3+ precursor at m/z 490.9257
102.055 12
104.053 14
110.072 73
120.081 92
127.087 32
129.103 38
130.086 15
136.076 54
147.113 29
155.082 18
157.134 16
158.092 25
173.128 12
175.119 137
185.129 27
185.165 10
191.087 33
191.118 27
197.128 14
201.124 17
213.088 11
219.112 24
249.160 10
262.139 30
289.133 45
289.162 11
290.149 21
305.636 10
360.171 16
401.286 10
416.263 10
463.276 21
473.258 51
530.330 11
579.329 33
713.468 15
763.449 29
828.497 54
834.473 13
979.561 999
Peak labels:
* 175.119 = y1
* 401.286 = y3
* 530.330 = y4
* 158.092 = y1-NH3
* 305.636 = b5-H2O++
* 102.055 = imm E
* 104.053 = imm M
* 110.072 = imm H
Candidates, best first:
#1 HEM[+15.9949]LTEALEIIR [90%]
PTMs: oxidation on M3 | Molecular formula: C63H107N17O21S | Error: +0.3 ppm | Bond coverage: 3 of 11 | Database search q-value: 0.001 | Source protein: F420-dependent glucose-6-phosphate dehydrogenase (fgd2, A0ABY3YS27) | Residues: 125-136 | Species: Streptomyces rimosus | Residues the ladder does not order: H1-L8

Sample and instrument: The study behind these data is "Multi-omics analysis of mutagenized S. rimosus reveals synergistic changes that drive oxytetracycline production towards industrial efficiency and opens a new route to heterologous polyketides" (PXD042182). The sample was obtained from Streptomyces rimosus subsp. rimosus. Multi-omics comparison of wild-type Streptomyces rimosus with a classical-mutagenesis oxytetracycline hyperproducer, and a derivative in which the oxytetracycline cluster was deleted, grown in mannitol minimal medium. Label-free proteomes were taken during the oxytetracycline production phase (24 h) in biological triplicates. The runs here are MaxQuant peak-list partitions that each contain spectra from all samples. Experimental condition: material: cells. Protease used: trypsin. Acquisition instrument: Q Exactive HF. Peaks come from MaxQuant's processed lists, in which most multiply charged fragments are given as 1+.